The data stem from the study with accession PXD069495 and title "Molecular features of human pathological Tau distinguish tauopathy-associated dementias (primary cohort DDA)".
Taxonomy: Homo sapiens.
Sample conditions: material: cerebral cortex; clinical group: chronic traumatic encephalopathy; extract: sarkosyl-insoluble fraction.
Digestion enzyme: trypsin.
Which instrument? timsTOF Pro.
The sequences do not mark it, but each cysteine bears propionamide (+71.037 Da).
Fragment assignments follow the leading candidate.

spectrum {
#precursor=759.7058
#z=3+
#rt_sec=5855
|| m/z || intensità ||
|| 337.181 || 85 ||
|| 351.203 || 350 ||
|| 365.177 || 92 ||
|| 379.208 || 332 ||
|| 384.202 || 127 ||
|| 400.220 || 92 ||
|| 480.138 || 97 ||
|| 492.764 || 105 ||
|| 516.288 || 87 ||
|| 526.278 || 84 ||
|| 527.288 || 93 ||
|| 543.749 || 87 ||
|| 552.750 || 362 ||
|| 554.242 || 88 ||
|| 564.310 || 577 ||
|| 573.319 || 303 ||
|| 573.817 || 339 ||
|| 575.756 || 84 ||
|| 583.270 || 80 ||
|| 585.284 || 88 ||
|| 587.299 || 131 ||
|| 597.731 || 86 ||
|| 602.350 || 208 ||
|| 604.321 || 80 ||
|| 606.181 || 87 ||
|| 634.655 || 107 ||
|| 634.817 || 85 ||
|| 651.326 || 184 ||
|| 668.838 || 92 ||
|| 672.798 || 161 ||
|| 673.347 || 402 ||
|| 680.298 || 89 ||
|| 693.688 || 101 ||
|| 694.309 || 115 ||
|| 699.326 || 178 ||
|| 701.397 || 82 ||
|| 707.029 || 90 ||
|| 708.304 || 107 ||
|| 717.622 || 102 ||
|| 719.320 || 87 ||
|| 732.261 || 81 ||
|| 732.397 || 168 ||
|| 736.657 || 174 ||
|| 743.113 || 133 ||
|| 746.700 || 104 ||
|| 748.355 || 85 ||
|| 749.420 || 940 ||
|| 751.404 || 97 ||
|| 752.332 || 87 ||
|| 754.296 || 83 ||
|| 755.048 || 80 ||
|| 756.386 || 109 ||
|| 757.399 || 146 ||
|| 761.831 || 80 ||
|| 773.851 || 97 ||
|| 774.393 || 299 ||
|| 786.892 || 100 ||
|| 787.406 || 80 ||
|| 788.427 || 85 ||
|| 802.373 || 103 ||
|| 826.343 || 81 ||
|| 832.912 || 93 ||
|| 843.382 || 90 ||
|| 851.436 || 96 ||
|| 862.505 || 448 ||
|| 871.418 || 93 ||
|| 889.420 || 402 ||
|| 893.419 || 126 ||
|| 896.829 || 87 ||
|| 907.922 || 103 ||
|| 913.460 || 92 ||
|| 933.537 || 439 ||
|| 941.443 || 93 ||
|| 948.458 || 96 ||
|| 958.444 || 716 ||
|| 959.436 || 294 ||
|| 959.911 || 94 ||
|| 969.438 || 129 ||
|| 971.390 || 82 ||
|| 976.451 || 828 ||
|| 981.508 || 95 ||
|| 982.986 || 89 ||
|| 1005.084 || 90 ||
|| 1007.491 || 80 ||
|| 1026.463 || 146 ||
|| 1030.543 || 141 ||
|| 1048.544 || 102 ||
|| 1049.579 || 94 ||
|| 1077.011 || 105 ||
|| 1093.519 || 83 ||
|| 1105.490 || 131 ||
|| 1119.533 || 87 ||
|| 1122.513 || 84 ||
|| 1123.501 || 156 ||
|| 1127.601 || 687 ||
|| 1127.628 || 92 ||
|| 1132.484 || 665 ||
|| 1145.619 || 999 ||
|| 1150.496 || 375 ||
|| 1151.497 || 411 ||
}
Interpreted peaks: 602.350 [y5], 749.420 [y6 +F], 862.505 [y7 +L], 933.537 [y8 +A], 1030.543 [y9 +D[Dehydrated]], 1127.601 [y10 +P], 564.310 [y10++], 651.326 [y11++ +C], 379.208 [b4], 526.278 [b5 +F], 673.347 [b6 +F], 337.181 [b6++], 774.393 [b7 +T], 889.420 [b8 +D], 976.451 [b9 +S], 1150.496 [b10 +C], 575.756 [b10++], 672.798 [b12++ +PD[Dehydrated]], 708.304 [b13++ +A], 959.911 [b17++], 732.397 [y6-NH3], 941.443 [y16-NH3++], 756.386 [b7-H2O], 871.418 [b8-H2O], 958.444 [b9-H2O], 1132.484 [b10-H2O], 948.458 [a9], 384.202 [internal HVF], 1151.497 [b10 M+1]
Proposed peptide: AAHVFFTDSCPD[Dehydrated]ALFNELVK
Match confidence: 90%
Molecular formula: C105H153N25O30S
Theoretical neutral mass: 2276.0936 Da
Mass error: +0.9 ppm
Explained intensity: 51%
Precursor neutral mass: 2276.096 Da
Residues whose order the peaks leave open: A1-V4, N16-E17, L18-K20